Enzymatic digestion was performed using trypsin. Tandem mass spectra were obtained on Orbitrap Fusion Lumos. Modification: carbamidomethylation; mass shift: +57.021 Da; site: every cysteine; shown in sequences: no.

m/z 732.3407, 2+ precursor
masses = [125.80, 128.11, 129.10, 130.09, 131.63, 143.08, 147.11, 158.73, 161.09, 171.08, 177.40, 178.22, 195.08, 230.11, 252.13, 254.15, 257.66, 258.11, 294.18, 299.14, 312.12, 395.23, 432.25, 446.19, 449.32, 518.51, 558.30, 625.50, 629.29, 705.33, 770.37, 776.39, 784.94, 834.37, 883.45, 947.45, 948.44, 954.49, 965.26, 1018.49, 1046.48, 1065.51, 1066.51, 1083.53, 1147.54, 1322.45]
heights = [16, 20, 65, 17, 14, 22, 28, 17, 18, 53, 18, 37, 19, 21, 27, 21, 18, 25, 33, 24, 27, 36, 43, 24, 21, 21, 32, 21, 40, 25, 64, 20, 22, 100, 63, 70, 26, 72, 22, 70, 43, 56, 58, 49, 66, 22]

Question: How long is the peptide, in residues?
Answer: The peptide is 12 residues long.

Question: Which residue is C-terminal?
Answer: K, lysine.

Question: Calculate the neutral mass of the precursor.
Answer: 1462.667 Da, found by subtracting 1.00728 from the m/z and multiplying the difference by 2.

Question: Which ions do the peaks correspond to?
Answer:
* 147.11 = y1 +K
* 294.18 = y2 +F
* 395.23 = y3 +T
* 558.30 = y4 +Y
* 705.33 = y5 +M(ox)
* 834.37 = y6 +E
* 947.45 = y7 +I
* 1018.49 = y8 +A
* 1147.54 = y9 +E
* 446.19 = b4
* 129.10 = y1-H2O
* 130.09 = y1-NH3
* 770.37 = y6-CH4SO
* 883.45 = y7-CH4SO
* 954.49 = y8-CH4SO
* 1083.53 = y9-CH4SO
* 629.29 = y10-H2O++
* 171.08 = b2-H2O
* 299.14 = b3-H2O
* 161.09 = a2

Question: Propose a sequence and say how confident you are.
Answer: STQEAIEM(ox)YTFK
Conf.: 0.99

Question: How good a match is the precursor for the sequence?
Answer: Calc. m/z 732.3398, error +1.3 ppm.

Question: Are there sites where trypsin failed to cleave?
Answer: None present.

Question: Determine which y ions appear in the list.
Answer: y1, y2, y3, y4, y5, y6, y7, y8 and y9.

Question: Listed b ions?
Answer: b4.